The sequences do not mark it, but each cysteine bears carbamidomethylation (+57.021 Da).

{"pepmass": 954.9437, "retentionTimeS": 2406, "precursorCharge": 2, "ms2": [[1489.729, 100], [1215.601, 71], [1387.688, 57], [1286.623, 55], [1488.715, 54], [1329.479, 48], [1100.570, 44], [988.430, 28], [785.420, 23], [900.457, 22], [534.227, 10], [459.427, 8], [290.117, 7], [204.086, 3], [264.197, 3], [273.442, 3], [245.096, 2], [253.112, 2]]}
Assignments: {"y7": 785.420, "y8 +D": 900.457, "y10 +SL": 1100.570, "y11 +D": 1215.601, "y12 +A": 1286.623, "y13 +T": 1387.688, "y14 +T": 1488.715, "b3 +SAM": 290.117}
Candidate sequences:
1. SAMMTTADSLDNTQGPIR (90%)
Mods: none | Formula: C76H129N23O30S2 | Calculated mass: 1907.8717 Da | Share of listed intensity explained: 62% | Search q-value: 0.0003 | Residues the ladder does not order: S1-M3, S9-L10, N12-R18

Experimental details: The proteins underwent trypsin digestion. Acquisition instrument: Q Exactive.